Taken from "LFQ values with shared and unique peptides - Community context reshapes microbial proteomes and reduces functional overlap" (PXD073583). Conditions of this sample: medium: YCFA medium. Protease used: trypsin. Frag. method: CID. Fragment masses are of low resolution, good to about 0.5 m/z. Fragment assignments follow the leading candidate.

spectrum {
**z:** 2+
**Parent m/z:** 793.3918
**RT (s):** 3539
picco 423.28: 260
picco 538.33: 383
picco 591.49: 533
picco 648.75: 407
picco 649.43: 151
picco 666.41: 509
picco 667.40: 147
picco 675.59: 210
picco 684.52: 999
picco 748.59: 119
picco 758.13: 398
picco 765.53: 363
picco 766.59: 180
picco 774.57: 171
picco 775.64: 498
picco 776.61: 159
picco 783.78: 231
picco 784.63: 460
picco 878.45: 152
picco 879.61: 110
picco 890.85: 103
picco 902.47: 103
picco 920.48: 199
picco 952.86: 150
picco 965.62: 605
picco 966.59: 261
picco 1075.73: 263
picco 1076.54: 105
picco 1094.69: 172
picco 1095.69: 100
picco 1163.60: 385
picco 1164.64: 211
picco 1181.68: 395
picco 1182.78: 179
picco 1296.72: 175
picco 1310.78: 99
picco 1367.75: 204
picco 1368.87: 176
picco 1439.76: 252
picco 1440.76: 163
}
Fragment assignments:
y(3)+: 423.28
y(4)+: 538.33
y(10)++: 591.49
y(11)++: 648.75
y(5)+: 666.41
y(5)+ M+1: 667.40
y(12)-H2O++: 675.59
y(12)++: 684.52
y(13)++: 758.13
y(6)+: 765.53
y(6)+ M+1: 766.59
prec-H2O++: 784.63
y(7)+: 878.45
y(7)+ M+1: 879.61
b(9)-H2O+: 902.47
b(9)+: 920.48
y(8)+: 965.62
y(8)+ M+1: 966.59
y(9)+: 1094.69
y(9)+ M+1: 1095.69
b(11)+: 1163.60
y(10)+: 1181.68
y(10)+ M+1: 1182.78
y(11)+: 1296.72
b(12)+: 1310.78
y(12)+: 1367.75
y(12)+ M+1: 1368.87
b(13)+: 1439.76
b(13)+ M+1: 1440.76
Proposed sequence: AFADSESLVKDFEK
Match probability: 0.99
Mods: none | Monoisotopic mass: 1584.7672 Da | Backbone bonds with an ion: 13 of 13 | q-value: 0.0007 | Protein: Uncharacterized protein (SAMN02745229_04003, A0A1M6G0C2) | Species: Butyrivibrio fibrisolvens | Precursor neutral mass: 1584.769 Da